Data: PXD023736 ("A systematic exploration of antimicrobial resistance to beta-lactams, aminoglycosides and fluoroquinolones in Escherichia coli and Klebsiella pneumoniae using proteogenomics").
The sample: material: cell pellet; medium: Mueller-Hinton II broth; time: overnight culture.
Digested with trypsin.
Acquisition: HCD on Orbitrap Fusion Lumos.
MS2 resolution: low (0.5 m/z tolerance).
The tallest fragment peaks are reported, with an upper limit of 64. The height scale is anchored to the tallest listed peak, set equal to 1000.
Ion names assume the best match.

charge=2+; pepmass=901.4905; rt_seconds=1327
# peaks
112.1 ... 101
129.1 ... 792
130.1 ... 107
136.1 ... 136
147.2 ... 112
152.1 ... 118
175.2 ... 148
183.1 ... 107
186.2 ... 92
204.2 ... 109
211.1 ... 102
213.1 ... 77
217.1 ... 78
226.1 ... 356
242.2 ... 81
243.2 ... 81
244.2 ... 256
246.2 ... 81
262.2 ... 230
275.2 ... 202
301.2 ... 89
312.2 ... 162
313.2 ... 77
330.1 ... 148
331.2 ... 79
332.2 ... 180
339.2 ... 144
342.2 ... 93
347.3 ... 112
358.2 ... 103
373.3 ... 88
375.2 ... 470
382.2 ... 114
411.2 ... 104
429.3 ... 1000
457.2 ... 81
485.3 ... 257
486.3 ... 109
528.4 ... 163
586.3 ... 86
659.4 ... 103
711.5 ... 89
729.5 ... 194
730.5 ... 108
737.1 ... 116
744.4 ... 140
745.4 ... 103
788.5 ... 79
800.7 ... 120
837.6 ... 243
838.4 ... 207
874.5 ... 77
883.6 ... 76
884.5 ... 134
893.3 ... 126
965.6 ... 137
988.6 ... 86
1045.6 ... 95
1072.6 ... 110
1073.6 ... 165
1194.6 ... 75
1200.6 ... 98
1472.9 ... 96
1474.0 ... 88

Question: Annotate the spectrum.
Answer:
147.2: y1
275.2: y2
485.3: y4
729.5: y6
1472.9: y12
737.1: y12^2+
330.1: b3
874.5: b7
1073.6: b9
659.4: b11^2+
129.1: y1-H2O
312.2: b3-H2O
711.5: b6 or y6-H2O
136.1: imm. Y
486.3: y4 13C
730.5: y6 13C
1474.0: y12 13C

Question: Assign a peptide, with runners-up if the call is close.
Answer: SNKPFHYQAPFPLKK
ID confidence: 99%

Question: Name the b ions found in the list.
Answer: b3, b7, b9 and b11.